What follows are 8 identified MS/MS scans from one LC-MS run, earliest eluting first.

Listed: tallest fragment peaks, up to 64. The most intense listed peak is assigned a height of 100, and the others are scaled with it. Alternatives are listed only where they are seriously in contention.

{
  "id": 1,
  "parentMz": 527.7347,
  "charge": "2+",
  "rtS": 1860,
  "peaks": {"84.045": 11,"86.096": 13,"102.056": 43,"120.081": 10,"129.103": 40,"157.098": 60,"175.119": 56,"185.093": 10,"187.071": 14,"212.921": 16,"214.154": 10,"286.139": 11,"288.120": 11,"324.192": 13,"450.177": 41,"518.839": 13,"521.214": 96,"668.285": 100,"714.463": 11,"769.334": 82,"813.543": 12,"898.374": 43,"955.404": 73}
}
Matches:
1. VGETFAC(+57.02)DR (0.99)
Modified residues: carbamidomethylation on C7
Chemical formula: C43H67N13O16S
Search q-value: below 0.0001
Annotated peaks:
84.05 → Imm-E-H2O
102.06 → Imm-E
120.08 → Imm-F
129.10 → a2
157.10 → b2
175.12 → y1
187.07 → int GE
286.14 → b3
288.12 → int GET
450.18 → y3
521.21 → y4
668.29 → y5
769.33 → y6
898.37 → y7
955.40 → y8

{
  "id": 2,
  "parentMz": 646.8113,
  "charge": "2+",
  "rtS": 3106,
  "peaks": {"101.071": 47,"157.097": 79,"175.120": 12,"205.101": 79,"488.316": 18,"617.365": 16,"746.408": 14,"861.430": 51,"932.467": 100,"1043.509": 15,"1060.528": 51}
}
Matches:
1. TMQADEESIIR (0.99)
Modified residues: none
Chemical formula: C52H89N15O21S
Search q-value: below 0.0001
Annotated peaks:
101.07 → Imm-Q
175.12 → y1
205.10 → a2
488.32 → y4
617.37 → y5
746.41 → y6
861.43 → y7
932.47 → y8
1043.51 → y9-NH3
1060.53 → y9

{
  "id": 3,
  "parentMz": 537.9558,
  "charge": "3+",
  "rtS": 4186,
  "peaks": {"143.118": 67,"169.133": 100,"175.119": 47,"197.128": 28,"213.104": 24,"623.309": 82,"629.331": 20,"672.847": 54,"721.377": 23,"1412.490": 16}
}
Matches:
1. GIPVMEVTRPELDR (0.90)
Modified residues: none
Chemical formula: C69H118N20O22S
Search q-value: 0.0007
Annotated peaks:
143.12 → a2
169.13 → int PV-CO
175.12 → y1
197.13 → int PV
623.31 → y10^2
629.33 → y5
672.85 → y11^2
721.38 → y12^2

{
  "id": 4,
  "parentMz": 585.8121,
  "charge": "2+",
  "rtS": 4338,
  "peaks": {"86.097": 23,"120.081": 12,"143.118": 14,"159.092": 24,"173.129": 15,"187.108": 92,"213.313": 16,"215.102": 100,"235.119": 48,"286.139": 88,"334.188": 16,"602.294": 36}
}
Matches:
1. DVAVLAPHVYS (0.90)
Modified residues: none
Chemical formula: C54H83N13O16
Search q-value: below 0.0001
Annotated peaks:
86.10 → Imm-L/I
187.11 → a2
215.10 → b2
235.12 → int PH
286.14 → b3
334.19 → int PHV
602.29 → y5

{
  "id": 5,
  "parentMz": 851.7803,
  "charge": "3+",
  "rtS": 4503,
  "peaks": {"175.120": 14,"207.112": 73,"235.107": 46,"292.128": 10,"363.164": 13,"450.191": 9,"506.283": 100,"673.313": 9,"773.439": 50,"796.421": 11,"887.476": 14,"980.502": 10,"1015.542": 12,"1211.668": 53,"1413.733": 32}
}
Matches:
1. AYQPSPGLGVAVSDPVQNPGLPPHR (0.90)
Modified residues: none
Chemical formula: C114H177N33O34
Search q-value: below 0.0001
Annotated peaks:
175.12 → y1
207.11 → a2
235.11 → b2
292.13 → int YQ
363.16 → b3
506.28 → y4
773.44 → y7
887.48 → y8
1015.54 → y9
1211.67 → y11
1413.73 → y13

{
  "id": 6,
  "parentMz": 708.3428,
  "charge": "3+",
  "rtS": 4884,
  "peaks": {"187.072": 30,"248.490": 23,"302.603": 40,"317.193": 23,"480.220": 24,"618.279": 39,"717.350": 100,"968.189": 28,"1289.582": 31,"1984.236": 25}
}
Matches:
1. DAVGHPWLSADASVVADDAAR (0.90)
Modified residues: none
Chemical formula: C91H139N27O32
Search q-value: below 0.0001
Annotated peaks:
187.07 → b2
317.19 → y3
480.22 → b5
618.28 → y6
717.35 → y7
1289.58 → b13-H2O

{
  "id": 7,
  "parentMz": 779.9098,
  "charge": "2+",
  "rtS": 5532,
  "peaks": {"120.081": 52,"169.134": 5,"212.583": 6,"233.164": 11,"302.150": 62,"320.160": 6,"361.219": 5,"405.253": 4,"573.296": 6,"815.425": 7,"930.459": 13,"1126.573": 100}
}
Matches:
1. ATFIPVDELPDSVR (0.90)
Modified residues: none
Chemical formula: C70H111N17O23
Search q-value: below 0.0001
Annotated peaks:
120.08 → Imm-F
302.15 → b3-H2O
320.16 → b3
361.22 → y3
573.30 → y5
815.43 → y7
930.46 → y8
1126.57 → y10

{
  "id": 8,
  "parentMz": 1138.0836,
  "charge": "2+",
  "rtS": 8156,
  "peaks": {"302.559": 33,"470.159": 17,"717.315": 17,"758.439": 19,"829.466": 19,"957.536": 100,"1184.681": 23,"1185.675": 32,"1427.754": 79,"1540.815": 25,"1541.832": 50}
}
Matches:
1. ASFTAEQLNENIGAALEEIVR (0.90)
Modified residues: none
Chemical formula: C98H159N27O35
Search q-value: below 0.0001
Annotated peaks:
717.32 → b7-H2O
758.44 → y6
829.47 → y7
957.54 → y9
1184.68 → y11
1185.68 → y11 isotope
1427.75 → y13
1540.82 → y14

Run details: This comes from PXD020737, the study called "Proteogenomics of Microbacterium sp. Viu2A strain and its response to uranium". The sample derives from Microbacterium sp. Digestion: trypsin. Recorded on Q Exactive HF.